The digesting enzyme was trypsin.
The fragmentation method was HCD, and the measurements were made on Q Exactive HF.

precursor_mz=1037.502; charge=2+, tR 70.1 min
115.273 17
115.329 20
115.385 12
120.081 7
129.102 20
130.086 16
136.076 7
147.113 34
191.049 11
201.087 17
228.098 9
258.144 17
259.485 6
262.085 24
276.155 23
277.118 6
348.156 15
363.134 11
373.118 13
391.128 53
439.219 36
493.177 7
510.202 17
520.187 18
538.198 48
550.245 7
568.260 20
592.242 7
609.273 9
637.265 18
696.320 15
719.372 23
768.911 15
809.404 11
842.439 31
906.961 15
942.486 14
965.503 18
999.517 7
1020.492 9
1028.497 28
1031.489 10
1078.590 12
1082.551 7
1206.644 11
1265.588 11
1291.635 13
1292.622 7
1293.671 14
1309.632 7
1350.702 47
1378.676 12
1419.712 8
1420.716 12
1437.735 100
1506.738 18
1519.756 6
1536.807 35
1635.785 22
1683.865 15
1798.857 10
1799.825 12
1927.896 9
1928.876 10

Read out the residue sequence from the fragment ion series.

The precursor appears at m/z 1037.502 with charge 2+; its neutral mass is 2072.989 Da.

y series (read from the C-terminus; start 19.018, water plus a proton):
y1 147.113: +128.095 = K
y2 276.155: +129.042 = E
y3 439.219: +163.064 = Y
y4 568.260: +129.041 = E
y5 696.320: +128.060 = Q
y6 809.404: +113.084 = L/I
y7 965.503: +156.099 = R
y8 1078.590: +113.087 = L/I
y9 1206.644: +128.054 = Q
y10 1293.671: +87.027 = S
y11 1350.702: +57.031 = G
y12 1437.735: +87.033 = S
y13 1536.807: +99.072 = V
y14 1683.865: +147.058 = F
The last y ion falls 390.13 short of MH+, which corresponds to an unassigned stretch

b-ion series, N-terminus onward, starting at 1.007 (a proton):
b2 191.049: +190.042 = a gap consistent with C + S
b3 262.085: +71.036 = A
b4 391.128: +129.043 = E
b5 538.198: +147.070 = F
b6 637.265: +99.067 = V
b ion 1265.588: +628.323 = an unassigned stretch
b ion 1378.676: +113.088 = L/I
b ion 1506.738: +128.062 = Q
b ion 1635.785: +129.047 = E
b ion 1798.857: +163.072 = Y
b ion 1927.896: +129.039 = E
Last b -> MH+ - H2O (whole peptide): 128.09 = K

So far the sequence reads <gap 190.042>AEFVSGSQLRLQEYEK, with masses in place of the unread parts. Leu and Ile weigh the same, so both are written L.

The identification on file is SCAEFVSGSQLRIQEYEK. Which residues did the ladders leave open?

- SC: calculated 190.041, observed 190.042
Peptide mass: 2072.984 Da (calculated).

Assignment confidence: 99%
Peak identities: F immonium = 120.081; y1-H2O = 129.102; y1-NH3 = 130.086; Y immonium = 136.076; y1 = 147.113; b2 = 191.049; int. AE = 201.087; y2-H2O = 258.144; b3 = 262.085; y2 = 276.155; int. EF = 277.118; int. AEF = 348.156; a4 = 363.134; b4-H2O = 373.118; b4 = 391.128; y3 = 439.219; a5 = 510.202; b5-H2O = 520.187; b5 = 538.198; y4-H2O = 550.245; y4 = 568.260; a6 = 609.273; b6 = 637.265; y5 = 696.320; y12++ = 719.372; y13++ = 768.911; y6 = 809.404; y14++ = 842.439; y15++ = 906.961; y16++ = 942.486; y7 = 965.503; prec-H2O++ = 1028.497; y8 = 1078.590; y9 = 1206.644; b12 = 1265.588; y10 = 1293.671; y11 = 1350.702; b13 = 1378.676; y12-H2O = 1419.712; y12-NH3 = 1420.716; y12 = 1437.735; b14 = 1506.738; y13 = 1536.807; b15 = 1635.785; y14 = 1683.865; b16 = 1798.857; b17 = 1927.896